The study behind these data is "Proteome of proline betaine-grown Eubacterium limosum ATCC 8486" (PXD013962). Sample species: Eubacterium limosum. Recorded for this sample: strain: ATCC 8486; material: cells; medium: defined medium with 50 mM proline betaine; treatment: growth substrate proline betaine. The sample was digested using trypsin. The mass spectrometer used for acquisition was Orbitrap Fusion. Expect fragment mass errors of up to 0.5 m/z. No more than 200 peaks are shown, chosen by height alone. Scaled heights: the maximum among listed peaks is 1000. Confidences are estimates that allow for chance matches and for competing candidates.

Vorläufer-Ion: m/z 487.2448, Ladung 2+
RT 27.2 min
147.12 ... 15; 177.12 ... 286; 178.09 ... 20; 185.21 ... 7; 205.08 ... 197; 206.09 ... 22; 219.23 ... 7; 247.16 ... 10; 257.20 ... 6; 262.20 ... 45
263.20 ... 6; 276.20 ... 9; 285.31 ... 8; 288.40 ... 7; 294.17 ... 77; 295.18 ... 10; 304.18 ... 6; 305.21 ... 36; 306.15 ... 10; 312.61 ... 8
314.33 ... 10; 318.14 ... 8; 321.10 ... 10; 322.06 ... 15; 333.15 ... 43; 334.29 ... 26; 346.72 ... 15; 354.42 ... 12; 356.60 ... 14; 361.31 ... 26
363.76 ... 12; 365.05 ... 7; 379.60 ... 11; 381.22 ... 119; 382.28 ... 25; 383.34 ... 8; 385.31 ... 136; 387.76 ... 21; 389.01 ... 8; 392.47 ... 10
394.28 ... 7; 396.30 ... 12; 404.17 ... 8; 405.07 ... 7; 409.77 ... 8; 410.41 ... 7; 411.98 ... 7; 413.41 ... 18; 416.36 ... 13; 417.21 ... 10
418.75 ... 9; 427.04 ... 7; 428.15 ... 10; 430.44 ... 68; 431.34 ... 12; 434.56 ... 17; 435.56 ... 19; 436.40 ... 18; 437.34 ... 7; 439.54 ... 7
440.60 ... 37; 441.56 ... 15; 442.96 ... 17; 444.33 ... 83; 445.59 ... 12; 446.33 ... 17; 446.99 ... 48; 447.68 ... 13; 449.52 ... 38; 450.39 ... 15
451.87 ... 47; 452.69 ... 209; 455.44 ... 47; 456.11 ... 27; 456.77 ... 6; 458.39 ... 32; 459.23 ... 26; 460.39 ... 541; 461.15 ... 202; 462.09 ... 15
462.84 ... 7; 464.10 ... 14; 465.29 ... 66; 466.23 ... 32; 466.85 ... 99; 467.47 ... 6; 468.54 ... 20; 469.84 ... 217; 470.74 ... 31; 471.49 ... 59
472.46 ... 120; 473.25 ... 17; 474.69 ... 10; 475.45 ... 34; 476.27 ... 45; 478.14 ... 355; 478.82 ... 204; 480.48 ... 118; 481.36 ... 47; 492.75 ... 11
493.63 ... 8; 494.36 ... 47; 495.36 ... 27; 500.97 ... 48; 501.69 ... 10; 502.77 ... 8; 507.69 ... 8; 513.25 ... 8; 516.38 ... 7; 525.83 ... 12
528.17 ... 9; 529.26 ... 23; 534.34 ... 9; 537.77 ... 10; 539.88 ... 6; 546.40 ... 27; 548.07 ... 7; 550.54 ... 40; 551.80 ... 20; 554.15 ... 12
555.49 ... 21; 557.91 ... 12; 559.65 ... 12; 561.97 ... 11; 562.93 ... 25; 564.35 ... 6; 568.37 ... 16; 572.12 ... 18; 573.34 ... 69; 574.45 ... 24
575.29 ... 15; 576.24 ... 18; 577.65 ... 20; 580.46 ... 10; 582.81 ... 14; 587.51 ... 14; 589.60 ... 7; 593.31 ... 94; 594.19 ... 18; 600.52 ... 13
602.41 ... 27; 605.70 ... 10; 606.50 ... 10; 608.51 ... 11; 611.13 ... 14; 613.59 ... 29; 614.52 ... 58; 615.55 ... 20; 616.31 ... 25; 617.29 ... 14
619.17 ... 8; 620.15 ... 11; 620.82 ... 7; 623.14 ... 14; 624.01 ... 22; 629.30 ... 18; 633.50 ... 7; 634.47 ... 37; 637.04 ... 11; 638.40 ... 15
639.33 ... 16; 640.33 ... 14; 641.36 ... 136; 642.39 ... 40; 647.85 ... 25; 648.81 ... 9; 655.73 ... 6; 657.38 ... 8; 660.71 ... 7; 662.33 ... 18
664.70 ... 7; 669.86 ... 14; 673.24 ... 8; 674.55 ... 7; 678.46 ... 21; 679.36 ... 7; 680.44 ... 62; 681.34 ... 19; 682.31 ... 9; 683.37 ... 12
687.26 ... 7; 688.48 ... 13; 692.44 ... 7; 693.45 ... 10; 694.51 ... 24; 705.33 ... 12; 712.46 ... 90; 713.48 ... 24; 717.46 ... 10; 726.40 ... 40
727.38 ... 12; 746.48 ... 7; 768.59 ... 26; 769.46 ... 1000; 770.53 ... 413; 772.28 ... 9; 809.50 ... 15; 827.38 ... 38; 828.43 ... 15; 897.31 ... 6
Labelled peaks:
294.17 → y(2)+
381.22 → y(3)+
494.36 → y(4)+
641.36 → y(5)+
712.46 → y(6)+
769.46 → y(7)+
385.31 → y(7)++
205.08 → b(2)+
262.20 → b(3)+
333.15 → b(4)+
593.31 → b(6)+
680.44 → b(7)+
827.38 → b(8)+
177.12 → a(2)+
305.21 → a(4)+
478.14 → prec-H2O++
382.28 → y(3)+ isotope
594.19 → b(6)+ isotope
642.39 → y(5)+ isotope
681.34 → b(7)+ isotope
713.48 → y(6)+ isotope
770.53 → y(7)+ isotope
828.43 → b(8)+ isotope
Likeliest peptide: GFGAM[Oxidation]ISFK
Chance of being right: 99%
PTMs: oxidation on M5
Theoretical neutral mass: 972.4739 Da
Bonds covered: 7 of 8